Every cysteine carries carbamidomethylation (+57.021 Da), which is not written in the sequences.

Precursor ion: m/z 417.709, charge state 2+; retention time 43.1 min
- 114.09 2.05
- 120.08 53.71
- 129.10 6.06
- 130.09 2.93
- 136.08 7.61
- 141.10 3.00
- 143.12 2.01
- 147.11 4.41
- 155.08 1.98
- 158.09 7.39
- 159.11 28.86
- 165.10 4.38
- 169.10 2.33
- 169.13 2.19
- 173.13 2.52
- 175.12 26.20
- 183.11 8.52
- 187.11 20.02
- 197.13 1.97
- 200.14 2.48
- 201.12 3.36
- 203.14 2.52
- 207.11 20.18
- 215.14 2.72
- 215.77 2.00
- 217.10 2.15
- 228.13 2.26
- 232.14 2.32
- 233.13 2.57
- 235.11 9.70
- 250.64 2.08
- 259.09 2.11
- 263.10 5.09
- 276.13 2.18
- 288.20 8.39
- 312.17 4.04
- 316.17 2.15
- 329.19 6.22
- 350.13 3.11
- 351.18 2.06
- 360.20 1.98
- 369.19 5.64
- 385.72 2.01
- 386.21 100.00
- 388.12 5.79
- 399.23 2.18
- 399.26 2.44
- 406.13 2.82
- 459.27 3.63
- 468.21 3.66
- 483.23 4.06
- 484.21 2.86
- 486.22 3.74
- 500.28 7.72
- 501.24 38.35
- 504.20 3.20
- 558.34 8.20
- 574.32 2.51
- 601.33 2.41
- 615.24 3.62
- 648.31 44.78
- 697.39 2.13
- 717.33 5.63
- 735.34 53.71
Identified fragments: 175.12 [y1] | 232.14 [y2] | 329.19 [y3] | 386.21 [y4] | 501.24 [y5] | 648.31 [y6] | 735.34 [y7] | 187.11 [b2] | 158.09 [y1-NH3] | 312.17 [y3-NH3] | 369.19 [y4-NH3] | 483.23 [y5-H2O] | 484.21 [y5-NH3] | 717.33 [y7-H2O] | 169.10 [b2-H2O] | 316.17 [b3-H2O] | 159.11 [a2] | 155.08 [GP internal] | 207.11 [SF-CO internal] | 217.10 [SF-H2O internal] | 235.11 [SF internal] | 263.10 [FD internal] | 350.13 [SFD internal] | 120.08 [immonium F]
Assignment: VSFDGPGR (confidence 99%)
Matched intensity: 76%

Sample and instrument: Proteolysis was carried out with trypsin. The experiment used Q Exactive HF as its mass spectrometer.